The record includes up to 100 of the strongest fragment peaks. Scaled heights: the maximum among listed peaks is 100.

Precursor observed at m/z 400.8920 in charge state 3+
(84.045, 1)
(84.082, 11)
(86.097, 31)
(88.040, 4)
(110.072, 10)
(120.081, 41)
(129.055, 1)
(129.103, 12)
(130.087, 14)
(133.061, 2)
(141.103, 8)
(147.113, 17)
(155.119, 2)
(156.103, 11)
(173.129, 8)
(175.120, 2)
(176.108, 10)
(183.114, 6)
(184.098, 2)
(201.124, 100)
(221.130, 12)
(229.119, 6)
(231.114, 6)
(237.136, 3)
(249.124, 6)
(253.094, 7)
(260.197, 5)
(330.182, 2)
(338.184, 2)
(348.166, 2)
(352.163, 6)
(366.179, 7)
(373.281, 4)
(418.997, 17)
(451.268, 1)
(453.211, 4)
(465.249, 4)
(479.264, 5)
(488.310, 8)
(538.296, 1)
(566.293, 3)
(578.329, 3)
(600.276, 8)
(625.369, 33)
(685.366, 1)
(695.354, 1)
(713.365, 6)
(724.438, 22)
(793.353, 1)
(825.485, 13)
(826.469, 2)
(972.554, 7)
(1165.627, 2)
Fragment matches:
201.124 → a2
120.081 → immonium F
625.369 → y5
86.097 → immonium L/I
724.438 → y6
147.113 → y1
130.087 → y1-NH3
825.485 → y7
129.103 → y1-H2O
221.130 → FT-CO internal
84.082 → immonium K-NH3
110.072 → immonium H
488.310 → y4
253.094 → HD internal
972.554 → y8
366.179 → HDI internal
249.124 → FT internal
229.119 → b2
231.114 → FT-H2O internal
352.163 → VHD internal
713.365 → b6
479.264 → HDIL internal
260.197 → y2
465.249 → VHDI internal
453.211 → TVHD internal
373.281 → y3
88.040 → a1
237.136 → VH internal
338.184 → TVH internal
685.366 → a6
695.354 → b6-H2O
Possible peptides:
1. DIFTVHDILK [99%]
Elemental formula: C56H89N13O16; Precursor error: -0.7 ppm; Cleavages seen: 8 of 9; Measured neutral mass: 1199.654 Da; Order not fixed by the main ion series: D1-I2

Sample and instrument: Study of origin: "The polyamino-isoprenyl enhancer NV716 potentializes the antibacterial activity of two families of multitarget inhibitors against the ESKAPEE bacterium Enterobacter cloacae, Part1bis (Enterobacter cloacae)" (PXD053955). The specimen is from Enterobacter cloacae. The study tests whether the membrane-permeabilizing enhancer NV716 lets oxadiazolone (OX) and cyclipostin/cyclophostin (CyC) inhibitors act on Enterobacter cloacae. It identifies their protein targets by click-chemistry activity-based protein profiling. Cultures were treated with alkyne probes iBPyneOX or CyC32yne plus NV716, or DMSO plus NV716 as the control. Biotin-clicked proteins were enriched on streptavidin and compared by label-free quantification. Sample conditions: strain: ATCC 23355; material: cell lysate; extract: streptavidin enrichment of click-labelled proteins. Proteins were proteolysed with trypsin. Spectra were acquired on Q Exactive Plus. These are deconvoluted peaks, so an ion of higher charge, the precursor included, can appear at its 1+ m/z.